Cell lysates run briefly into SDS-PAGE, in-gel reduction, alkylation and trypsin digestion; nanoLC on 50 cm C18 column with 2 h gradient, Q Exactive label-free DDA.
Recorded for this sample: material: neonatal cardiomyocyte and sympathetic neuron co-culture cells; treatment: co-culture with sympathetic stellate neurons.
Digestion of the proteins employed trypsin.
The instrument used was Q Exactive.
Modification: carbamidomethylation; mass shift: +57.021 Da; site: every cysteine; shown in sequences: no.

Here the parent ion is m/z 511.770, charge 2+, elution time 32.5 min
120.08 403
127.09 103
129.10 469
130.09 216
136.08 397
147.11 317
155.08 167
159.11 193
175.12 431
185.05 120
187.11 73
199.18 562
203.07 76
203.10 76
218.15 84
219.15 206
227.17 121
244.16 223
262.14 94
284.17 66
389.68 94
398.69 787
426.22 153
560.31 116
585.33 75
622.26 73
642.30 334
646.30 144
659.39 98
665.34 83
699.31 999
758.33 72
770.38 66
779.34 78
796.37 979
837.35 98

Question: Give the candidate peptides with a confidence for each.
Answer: LLPGSENHR
Confidence in the match: 0.99

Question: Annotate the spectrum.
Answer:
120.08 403 n/a
127.09 103 int. PG-CO
129.10 469 n/a
130.09 216 n/a
136.08 397 n/a
147.11 317 n/a
155.08 167 int. PG
159.11 193 n/a
175.12 431 y(1)
185.05 120 n/a
187.11 73 n/a
199.18 562 a(2)
203.07 76 n/a
203.10 76 n/a
218.15 84 n/a
219.15 206 n/a
227.17 121 b(2)
244.16 223 n/a
262.14 94 n/a
284.17 66 n/a
389.68 94 y(7)-H2O^2
398.69 787 y(7)^2
426.22 153 y(3)
560.31 116 n/a
585.33 75 n/a
622.26 73 int. PGSENH
642.30 334 y(5)
646.30 144 n/a
659.39 98 n/a
665.34 83 n/a
699.31 999 y(6)
758.33 72 n/a
770.38 66 n/a
779.34 78 y(7)-NH3
796.37 979 y(7)
837.35 98 n/a

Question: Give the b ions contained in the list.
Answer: b2.

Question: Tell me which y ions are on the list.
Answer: y1, y3, y5, y6 and y7.

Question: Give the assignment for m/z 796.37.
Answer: Assignment for m/z 796.37: y(7), i.e. the last 7 residues (PGSENHR), charge 1+.

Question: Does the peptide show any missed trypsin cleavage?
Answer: Zero.